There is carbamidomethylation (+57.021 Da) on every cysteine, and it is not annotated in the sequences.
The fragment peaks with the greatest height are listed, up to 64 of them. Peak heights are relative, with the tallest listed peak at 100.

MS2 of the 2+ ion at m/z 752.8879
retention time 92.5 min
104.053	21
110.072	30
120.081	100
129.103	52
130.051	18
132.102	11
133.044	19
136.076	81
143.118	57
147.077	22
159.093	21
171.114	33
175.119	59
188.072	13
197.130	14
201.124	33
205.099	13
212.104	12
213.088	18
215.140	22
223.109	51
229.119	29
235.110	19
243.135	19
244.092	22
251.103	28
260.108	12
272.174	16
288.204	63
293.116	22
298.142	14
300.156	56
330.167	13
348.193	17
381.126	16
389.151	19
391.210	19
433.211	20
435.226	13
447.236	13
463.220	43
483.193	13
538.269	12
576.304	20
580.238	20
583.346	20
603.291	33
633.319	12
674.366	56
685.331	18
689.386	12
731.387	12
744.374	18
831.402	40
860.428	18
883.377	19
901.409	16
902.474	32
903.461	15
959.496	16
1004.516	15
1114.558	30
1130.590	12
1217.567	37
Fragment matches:
  120.081 immonium F
  159.093 immonium W
  175.119 y1
  235.110 b2
  288.204 y2
  300.156 int(IDA)
  391.210 b3
  603.291 b5
  674.366 y5
  744.374 p-NH3++
  831.402 b7
  902.474 y7
  1114.558 y9
  1217.567 b10
Possible peptides:
#1 FSRPDIDAWELR - 0.99
Theoretical neutral mass: 1503.7470 Da
Error: +9.4 ppm
Explained intensity: 35%
Residues the ladder does not order: F1-S2, P4-D5, I6-D7, A8-E10

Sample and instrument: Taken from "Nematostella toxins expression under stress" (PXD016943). Sample from Nematostella vectensis. Conditions of this sample: material: whole polyps (3 females pooled); strain: North Carolina population; treatment: control (20 °C, normal conditions). The proteins were cleaved with trypsin. Fragmentation by HCD; spectra measured on Q Exactive.